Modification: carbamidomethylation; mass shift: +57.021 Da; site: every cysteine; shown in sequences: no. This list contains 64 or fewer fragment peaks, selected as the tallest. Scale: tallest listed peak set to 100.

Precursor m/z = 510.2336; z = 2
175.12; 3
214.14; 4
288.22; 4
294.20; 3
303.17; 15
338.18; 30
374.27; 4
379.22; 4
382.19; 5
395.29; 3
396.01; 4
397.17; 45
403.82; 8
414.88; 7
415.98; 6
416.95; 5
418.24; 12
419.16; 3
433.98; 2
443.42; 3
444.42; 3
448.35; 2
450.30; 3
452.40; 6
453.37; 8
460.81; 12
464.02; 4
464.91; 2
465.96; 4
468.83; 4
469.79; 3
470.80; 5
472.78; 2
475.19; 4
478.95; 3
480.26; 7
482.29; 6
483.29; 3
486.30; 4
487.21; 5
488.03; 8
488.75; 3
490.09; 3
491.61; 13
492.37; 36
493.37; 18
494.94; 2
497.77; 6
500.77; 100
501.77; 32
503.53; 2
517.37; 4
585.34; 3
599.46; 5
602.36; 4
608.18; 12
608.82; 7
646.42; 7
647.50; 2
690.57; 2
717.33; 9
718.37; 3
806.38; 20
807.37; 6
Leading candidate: VNCEVDQR
Confidence: almost certain
Other contenders: none close
Share of listed intensity explained: 39% | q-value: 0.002 | Organism: Mus musculus | Measured neutral mass: 1018.453 Da | Termini: one end was not made by the enzyme
Peaks accounted for:
m/z 175.12: y(1)
m/z 303.17: y(2)
m/z 418.24: y(3)
m/z 517.37: y(4)
m/z 646.42: y(5)
m/z 806.38: y(6)
m/z 403.82: y(6)^2
m/z 460.81: y(7)^2
m/z 214.14: b(2)
m/z 374.27: b(3)
m/z 602.36: b(5)
m/z 717.33: b(6)
m/z 486.30: b(4)-NH3
m/z 585.34: b(5)-NH3
m/z 500.77: precursor-H2O^2
m/z 419.16: y(3) M+1
m/z 647.50: y(5) M+1
m/z 718.37: b(6) M+1
m/z 807.37: y(6) M+1

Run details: Derived from Mus musculus. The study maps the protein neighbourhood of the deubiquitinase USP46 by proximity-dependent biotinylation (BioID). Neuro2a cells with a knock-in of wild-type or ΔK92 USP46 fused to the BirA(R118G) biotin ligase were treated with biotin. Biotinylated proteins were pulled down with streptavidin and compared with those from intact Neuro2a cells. Sample details: strain: Neuro2a; material: cells; treatment: biotin; extract: streptavidin pull-down, SDS-PAGE gel slice, in-gel trypsin digest; method: nanoLC C18, LTQ-Orbitrap Velos Pro, data-dependent CID. Cleaved with trypsin. Fragment masses are of low resolution, good to about 0.5 m/z.